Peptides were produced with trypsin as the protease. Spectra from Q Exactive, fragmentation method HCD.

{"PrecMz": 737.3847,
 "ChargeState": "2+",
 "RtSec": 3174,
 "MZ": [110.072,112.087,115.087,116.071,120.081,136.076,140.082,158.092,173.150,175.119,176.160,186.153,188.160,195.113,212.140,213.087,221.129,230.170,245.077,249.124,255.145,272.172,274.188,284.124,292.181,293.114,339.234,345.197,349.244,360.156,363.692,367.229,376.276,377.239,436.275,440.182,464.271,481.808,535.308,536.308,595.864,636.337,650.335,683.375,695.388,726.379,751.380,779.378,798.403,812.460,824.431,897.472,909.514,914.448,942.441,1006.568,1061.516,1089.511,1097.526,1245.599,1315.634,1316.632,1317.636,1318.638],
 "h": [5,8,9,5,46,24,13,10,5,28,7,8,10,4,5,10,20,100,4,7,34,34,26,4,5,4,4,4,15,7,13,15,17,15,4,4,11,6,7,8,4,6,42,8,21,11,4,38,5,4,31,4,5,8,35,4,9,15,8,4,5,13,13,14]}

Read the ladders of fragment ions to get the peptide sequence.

Precursor record: m/z 737.3847 | charge 2+ | neutral mass 1472.755 Da.

y ions in order from the C-terminus, measured from water plus a proton (19.018):
y1 175.119: +156.101 = R
y2 272.172: +97.053 = P
y(n) 695.388: +423.216 = a gap, not read here
y(n) 824.431: +129.043 = E
y(n) 1097.526: +273.095 = a gap that fits C(+57.02) + L/I, or S + W (order open)
Last y ion to whole peptide (MH+): 376.24 = F with the terminal +229.16

Take a proton (1.007) as the start and read the b series from the N-terminus:
b1 377.239: +376.232 = F with the terminal +229.16
b2 464.271: +87.032 = S
b3 535.308: +71.037 = A
b4 650.335: +115.027 = D
b5 779.378: +129.043 = E
b6 942.441: +163.063 = Y
b7 1089.511: +147.070 = F
Last b -> MH+ - H2O (whole peptide): 366.24 = a gap, not read here

From b 1089.511, y 272.172 and the neutral mass: 113.09 = L/I

This spectrum was matched to (tmt)-FSADEYFIPR, which has a computed mass of 1472.750 Da. The steps do not tell L from I, so the letters chosen there are not shown by the ladders.

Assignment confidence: 99%
Annotation:
| m/z | ion |
|---|---|
| 112.087 | imm(R-NH3) |
| 120.081 | imm(F) |
| 136.076 | imm(Y) |
| 158.092 | y1-NH3 |
| 175.119 | y1 |
| 230.170 | cleaved tag |
| 245.077 | int. DE |
| 255.145 | y2-NH3 |
| 272.172 | y2 |
| 293.114 | int. EY |
| 349.244 | a1 |
| 377.239 | b1 |
| 436.275 | a2 |
| 440.182 | int. EYF |
| 464.271 | b2 |
| 535.308 | b3 |
| 650.335 | b4 |
| 695.388 | y5 |
| 751.380 | a5 |
| 779.378 | b5 |
| 824.431 | y6 |
| 914.448 | a6 |
| 942.441 | b6 |
| 1061.516 | a7 |
| 1089.511 | b7 |
| 1097.526 | y9 |